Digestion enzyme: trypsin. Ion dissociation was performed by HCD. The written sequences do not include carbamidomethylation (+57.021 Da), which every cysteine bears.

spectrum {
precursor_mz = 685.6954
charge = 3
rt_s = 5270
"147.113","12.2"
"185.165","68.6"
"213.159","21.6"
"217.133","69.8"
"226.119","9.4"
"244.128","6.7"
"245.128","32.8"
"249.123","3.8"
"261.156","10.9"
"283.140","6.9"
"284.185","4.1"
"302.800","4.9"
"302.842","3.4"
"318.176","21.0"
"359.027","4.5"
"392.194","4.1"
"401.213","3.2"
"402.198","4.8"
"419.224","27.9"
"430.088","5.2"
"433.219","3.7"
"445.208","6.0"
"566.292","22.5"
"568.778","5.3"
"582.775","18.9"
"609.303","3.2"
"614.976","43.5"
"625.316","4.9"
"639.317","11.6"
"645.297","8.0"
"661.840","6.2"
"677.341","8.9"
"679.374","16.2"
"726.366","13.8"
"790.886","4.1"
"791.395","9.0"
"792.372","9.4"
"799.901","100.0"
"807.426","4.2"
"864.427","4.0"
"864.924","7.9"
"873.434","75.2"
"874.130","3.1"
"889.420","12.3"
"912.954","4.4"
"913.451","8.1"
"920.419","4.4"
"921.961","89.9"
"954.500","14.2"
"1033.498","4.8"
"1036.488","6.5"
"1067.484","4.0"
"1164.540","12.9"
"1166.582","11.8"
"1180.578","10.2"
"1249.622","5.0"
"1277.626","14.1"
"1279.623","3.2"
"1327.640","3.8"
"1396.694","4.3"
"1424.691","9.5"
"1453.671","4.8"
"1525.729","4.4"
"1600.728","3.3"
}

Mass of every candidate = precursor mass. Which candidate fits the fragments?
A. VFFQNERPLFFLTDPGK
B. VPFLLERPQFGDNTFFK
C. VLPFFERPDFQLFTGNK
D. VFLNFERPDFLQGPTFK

Option C, VLPFFERPDFQLFTGNK. Totals of matched b and y ions: 2 for A, 2 for B, 15 for C and 2 for D.

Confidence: high, 99%
Explained peaks: 147.113 = y1, 185.165 = a2, 213.159 = b2, 217.133 = int(PF-CO), 244.128 = y2-NH3, 245.128 = int(PF), 249.123 = int(FT), 261.156 = y2, 318.176 = y3, 392.194 = int(PFF), 401.213 = y4-H2O, 402.198 = y4-NH3, 419.224 = y4, 433.219 = int(FER), 566.292 = y5, 614.976 = y15³⁺, 661.840 = y11²⁺, 677.341 = int(PFFER), 679.374 = y6, 726.366 = y12²⁺, 799.901 = y13²⁺, 807.426 = y7, 864.427 = y14-H2O²⁺, 864.924 = y14-NH3²⁺, 873.434 = y14²⁺, 912.954 = y15-H2O²⁺, 913.451 = y15-NH3²⁺, 921.961 = y15²⁺, 954.500 = y8, 1166.582 = y10